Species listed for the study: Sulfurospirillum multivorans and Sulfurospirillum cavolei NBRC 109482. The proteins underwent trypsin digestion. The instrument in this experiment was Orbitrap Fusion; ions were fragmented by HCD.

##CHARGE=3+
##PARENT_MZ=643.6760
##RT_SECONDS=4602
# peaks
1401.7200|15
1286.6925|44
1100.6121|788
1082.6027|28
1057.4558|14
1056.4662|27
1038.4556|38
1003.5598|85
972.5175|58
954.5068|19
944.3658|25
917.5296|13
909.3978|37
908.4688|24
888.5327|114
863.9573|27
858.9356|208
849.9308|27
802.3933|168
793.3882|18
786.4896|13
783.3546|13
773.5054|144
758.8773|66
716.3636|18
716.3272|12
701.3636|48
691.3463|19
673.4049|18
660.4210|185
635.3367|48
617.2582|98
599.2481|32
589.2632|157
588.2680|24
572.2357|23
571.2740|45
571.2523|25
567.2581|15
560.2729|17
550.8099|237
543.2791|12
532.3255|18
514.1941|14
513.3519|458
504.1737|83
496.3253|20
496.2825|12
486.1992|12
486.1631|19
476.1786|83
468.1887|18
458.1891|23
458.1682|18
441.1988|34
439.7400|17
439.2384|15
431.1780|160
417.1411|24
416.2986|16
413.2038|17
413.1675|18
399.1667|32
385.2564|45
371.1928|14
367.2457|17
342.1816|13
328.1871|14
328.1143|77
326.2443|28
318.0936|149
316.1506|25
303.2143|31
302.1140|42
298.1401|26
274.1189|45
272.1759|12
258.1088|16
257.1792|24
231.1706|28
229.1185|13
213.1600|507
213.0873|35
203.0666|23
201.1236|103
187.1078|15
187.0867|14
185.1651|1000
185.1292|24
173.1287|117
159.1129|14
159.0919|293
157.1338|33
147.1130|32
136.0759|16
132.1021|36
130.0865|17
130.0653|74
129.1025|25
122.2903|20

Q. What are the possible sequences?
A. LVLSDDWPDDLFPLRK 0.99

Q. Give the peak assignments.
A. 147.11 = y1; 303.21 = y2; 416.30 = y3; 513.35 = y4; 257.18 = y4++; 660.42 = y5; 773.51 = y6; 888.53 = y7; 1003.56 = y8; 1100.61 = y9; 550.81 = y9++; 1286.69 = y10; 1401.72 = y11; 701.36 = y11++; 758.88 = y12++; 802.39 = y13++; 858.94 = y14++; 908.47 = y15++; 213.16 = b2; 326.24 = b3; 129.10 = y1-H2O; 130.09 = y1-NH3; 496.33 = y4-NH3; 1082.60 = y9-H2O; 635.34 = y10-NH3++; 793.39 = y13-H2O++; 849.93 = y14-H2O++; 185.17 = a2; 173.13 = internal LS-CO; 201.12 = internal LS; 203.07 = internal SD; 213.09 = internal PD; 229.12 = internal DL; 274.12 = internal DW-CO; 298.14 = internal LSD-H2O; 302.11 = internal DW; 316.15 = internal LSD; 318.09 = internal SDD; 328.11 = internal PDD; 367.25 = internal PLR; 399.17 = internal DWP; 417.14 = internal DDW; 431.18 = internal LSDD; 441.20 = internal PDDL; 504.17 = internal SDDW; 514.19 = internal DDWP; 588.27 = internal PDDLF; 159.09 = imm W

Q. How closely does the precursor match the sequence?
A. m/z calculated: 643.6754. Resulting error: +0.9 ppm.